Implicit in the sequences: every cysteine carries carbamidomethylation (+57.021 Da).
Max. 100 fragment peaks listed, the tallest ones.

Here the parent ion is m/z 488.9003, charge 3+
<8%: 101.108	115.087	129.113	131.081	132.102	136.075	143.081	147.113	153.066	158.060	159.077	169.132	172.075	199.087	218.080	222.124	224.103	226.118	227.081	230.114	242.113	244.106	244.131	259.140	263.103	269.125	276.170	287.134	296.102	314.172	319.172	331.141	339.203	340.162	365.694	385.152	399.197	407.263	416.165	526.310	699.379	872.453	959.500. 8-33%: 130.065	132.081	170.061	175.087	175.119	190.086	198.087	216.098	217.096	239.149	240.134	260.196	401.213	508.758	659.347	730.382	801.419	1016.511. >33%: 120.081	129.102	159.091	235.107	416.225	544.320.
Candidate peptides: {"DFWGSAAADKPGSR": "very high"}
Modifications: none | Formula: C64H93N19O21 | Calculated monoisotopic mass: 1463.6793 Da | Mass error: -0.2 ppm | Bonds covered: 10 of 13 | Order taken from the database: D1-F2, G4-S5, G12-S13
Marked peaks:
101.108	immonium K
115.087	internal AA-28
120.081	immonium F
129.113	immonium R
131.081	internal SA-28
143.081	internal AA
159.077	internal SA
159.091	immonium W
175.119	y1
198.087	internal GSA-18
216.098	internal GSA
224.103	internal PGS-18
230.114	internal SAA
235.107	a2
242.113	internal PGS
244.106	internal WG
263.103	b2
287.134	internal GSAA
319.172	y3
331.141	internal WGS
365.694	y7(2+)
399.197	y4-17
401.213	y8(2+)
416.225	y4
508.758	y11(2+)
526.310	y5-18
544.320	y5
659.347	y6
730.382	y7
801.419	y8
872.453	y9
1016.511	y11

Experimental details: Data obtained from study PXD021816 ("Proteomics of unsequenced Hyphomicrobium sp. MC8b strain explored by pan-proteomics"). This sample is of Hyphomicrobium sp. MC8b origin. Sample details: strain: MC8b; material: cells; medium: mineral minimal medium; time: exponential phase; genome: PRJEB40967. The digestion used trypsin. MS instrument: Q Exactive HF.